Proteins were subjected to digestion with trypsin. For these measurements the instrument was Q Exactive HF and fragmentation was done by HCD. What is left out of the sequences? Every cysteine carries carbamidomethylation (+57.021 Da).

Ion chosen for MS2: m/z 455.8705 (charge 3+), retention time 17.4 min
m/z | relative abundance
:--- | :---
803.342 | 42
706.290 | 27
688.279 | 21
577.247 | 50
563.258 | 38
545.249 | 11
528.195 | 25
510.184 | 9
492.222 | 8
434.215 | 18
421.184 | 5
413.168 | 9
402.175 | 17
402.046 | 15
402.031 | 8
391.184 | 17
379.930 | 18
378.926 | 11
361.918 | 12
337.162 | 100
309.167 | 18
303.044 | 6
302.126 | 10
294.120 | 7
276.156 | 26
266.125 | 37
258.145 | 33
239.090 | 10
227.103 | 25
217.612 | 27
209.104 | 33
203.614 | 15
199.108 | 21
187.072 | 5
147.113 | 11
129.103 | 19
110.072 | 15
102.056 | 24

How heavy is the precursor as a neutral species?
It comes to 1364.590 Da, via (m/z − 1.00728) × 3.

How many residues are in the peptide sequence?
It has 13 residues.

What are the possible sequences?
AHGAPEPEGEDEK (99%)

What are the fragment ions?
102.056 immonium E
110.072 immonium H
129.103 y1-H2O
147.113 y1
187.072 int. EG
199.108 int. PE-CO
209.104 b2
217.612 b5++
227.103 int. PE
258.145 y2-H2O
266.125 b3
276.156 y2
309.167 a4
337.162 b4
391.184 y3
402.175 y7++
413.168 int. EPEG
434.215 b5
528.195 int. PEGED
545.249 b6-H2O
563.258 b6
577.247 y5
688.279 y6-H2O
706.290 y6
803.342 y7